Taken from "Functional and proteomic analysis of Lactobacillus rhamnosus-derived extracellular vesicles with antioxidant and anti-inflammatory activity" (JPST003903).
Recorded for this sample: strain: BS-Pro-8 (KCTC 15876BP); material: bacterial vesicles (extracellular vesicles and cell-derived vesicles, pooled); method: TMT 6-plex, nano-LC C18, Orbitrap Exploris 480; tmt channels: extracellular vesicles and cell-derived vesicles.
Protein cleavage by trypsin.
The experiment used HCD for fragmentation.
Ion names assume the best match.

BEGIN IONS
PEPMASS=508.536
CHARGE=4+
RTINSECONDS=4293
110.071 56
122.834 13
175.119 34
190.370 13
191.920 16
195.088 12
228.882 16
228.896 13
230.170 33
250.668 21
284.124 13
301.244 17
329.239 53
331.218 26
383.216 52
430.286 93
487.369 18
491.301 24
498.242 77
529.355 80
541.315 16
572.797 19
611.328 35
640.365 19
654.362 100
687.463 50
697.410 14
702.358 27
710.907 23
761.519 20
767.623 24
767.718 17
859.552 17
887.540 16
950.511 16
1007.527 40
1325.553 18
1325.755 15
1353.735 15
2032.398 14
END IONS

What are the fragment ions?
imm H (110.071), y1 (175.119), internal HG (195.088), tag ion (230.170), internal GPE (284.124), b1 (331.218), y3 (383.216), b2 (430.286), y4 (498.242), b3 (529.355), b9²⁺ (541.315), y10²⁺ (572.797), y5 (611.328), b11²⁺ (654.362), y13²⁺ (702.358), b12²⁺ (710.907), a7 (859.552), b7 (887.540), y8 (950.511), y9 (1007.527)

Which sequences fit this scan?
(+229.16)-TVVVGTTHGPEILDAHR
Reliability: 0.99

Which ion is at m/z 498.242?
m/z 498.242: y4, the last 4 residues (DAHR), charge 1+.

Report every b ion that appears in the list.
b1, b2, b3, b7, b9, b11 and b12.

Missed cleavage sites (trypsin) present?
Missed sites: 0.